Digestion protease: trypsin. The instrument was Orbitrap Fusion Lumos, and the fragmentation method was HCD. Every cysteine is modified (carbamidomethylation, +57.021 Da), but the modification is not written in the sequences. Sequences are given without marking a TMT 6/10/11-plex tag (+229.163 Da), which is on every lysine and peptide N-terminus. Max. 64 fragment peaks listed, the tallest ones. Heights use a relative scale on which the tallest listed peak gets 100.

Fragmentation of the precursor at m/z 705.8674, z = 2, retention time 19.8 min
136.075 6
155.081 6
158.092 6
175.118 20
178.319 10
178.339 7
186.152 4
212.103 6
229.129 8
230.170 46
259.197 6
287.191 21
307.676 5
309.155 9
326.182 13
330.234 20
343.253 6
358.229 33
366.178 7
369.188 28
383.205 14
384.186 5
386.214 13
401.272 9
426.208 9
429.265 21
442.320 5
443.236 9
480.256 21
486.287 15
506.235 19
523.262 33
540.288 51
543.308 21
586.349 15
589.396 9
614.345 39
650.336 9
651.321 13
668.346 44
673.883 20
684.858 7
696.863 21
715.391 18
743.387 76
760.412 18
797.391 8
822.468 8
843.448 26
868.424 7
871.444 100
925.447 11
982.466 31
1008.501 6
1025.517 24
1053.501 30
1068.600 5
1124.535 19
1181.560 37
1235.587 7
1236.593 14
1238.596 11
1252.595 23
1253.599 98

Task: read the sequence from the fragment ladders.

Precursor (2+) at m/z 705.8674: neutral mass 1409.720 Da.

y ladder as read from the C-terminus, with water plus a proton (19.018) as the base:
y1 175.118: +156.100 = R
y? 386.214: +211.096 = a mass that would fit N + P
y? 443.236: +57.022 = G
y? 540.288: +97.052 = P
y? 668.346: +128.058 = Q
y? 797.391: +129.045 = E
y? 868.424: +71.033 = A
y? 925.447: +57.023 = G
y? 982.466: +57.019 = G
y? 1053.501: +71.035 = A
y? 1124.535: +71.034 = A
Taking the last y ion from MH+ leaves 286.19 = G with the terminal +229.16

b ladder from the N-terminus, baseline proton = 1.007:
b1 287.191: +286.184 = G with the terminal +229.16
b2 358.229: +71.038 = A
b3 429.265: +71.036 = A
b4 486.287: +57.022 = G
b5 543.308: +57.021 = G
b6 614.345: +71.037 = A
b7 743.387: +129.042 = E
b8 871.444: +128.057 = Q
b10 1025.517: +154.073 = a mass that would fit G + P

Sequence with mass gaps: GAAGGAEQPG(211.096 Da)R.

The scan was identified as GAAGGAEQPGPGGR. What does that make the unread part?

211.096 = PGG (calculated 211.096)
The peptide's calculated mass is 1409.721 Da.

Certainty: 0.99
Ion assignments:
m/z 871.444: b8
m/z 743.387: b7
m/z 540.288: y6
m/z 230.170: cleaved tag
m/z 668.346: y7
m/z 614.345: b6
m/z 358.229: b2
m/z 523.262: y6-NH3
m/z 982.466: y11
m/z 1053.501: y12
m/z 369.188: y4-NH3
m/z 843.448: a8
m/z 1025.517: b10
m/z 429.265: b3
m/z 696.863: parent-H2O++
m/z 543.308: b5
m/z 287.191: b1
m/z 175.118: y1
m/z 330.234: a2
m/z 1124.535: y13
m/z 715.391: a7
m/z 486.287: b4
m/z 586.349: a6
m/z 386.214: y4
m/z 651.321: y7-NH3
m/z 925.447: y10
m/z 401.272: a3
m/z 426.208: y5-NH3
m/z 443.236: y5
m/z 309.155: internal PGPG
m/z 797.391: y8
m/z 868.424: y9
m/z 366.178: internal PGPGG
m/z 1008.501: b10-NH3
m/z 212.103: internal GPG
m/z 155.081: internal PG
m/z 158.092: y1-NH3
m/z 259.197: a1